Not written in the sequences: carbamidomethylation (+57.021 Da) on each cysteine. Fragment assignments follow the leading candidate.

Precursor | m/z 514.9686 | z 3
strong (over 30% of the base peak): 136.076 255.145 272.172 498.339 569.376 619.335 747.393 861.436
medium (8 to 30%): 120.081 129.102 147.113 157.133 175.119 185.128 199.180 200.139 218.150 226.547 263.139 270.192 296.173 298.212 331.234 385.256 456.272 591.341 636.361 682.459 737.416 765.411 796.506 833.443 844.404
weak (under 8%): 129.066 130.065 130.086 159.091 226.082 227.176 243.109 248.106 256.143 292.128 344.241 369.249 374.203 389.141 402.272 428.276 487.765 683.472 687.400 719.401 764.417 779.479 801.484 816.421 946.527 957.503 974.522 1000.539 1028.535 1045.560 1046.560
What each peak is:
175.119,y1
272.172,y2
385.256,y3
498.339,y4
569.376,y5
682.459,y6
796.506,y7
270.192,b2
456.272,b3
619.335,b4
747.393,b5
374.203,b5²⁺
861.436,b6
974.522,b7
487.765,b7²⁺
1045.560,b8
636.361,b10²⁺
255.145,y2-NH3
779.479,y7-NH3
844.404,b6-NH3
1028.535,b8-NH3
428.276,a3
591.341,a4
719.401,a5
833.443,a6
946.527,a7
157.133,internal LA-CO
185.128,internal LA
199.180,internal LI-CO
227.176,internal LI
243.109,internal QN
292.128,internal YQ
298.212,internal LAL
136.076,immonium Y
159.091,immonium W
1046.560,b8 isotope
Call: RLWYQNLALIPR [0.50] or RLWYQNIALIPR [0.50]
The sequence fits with Ile and with Leu.
Neutral mass: 1541.884 Da

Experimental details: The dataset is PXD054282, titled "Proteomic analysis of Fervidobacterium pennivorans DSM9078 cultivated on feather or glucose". Sample species: Fervidobacterium pennivorans DSM 9078. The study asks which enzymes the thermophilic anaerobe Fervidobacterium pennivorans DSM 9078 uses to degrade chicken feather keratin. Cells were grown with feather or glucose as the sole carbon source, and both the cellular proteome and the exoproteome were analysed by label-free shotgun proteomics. The sample: strain: DSM 9078; genome: CP003260. Enzymatic digestion was performed using trypsin. What were the spectra measured on? Orbitrap Exploris 480.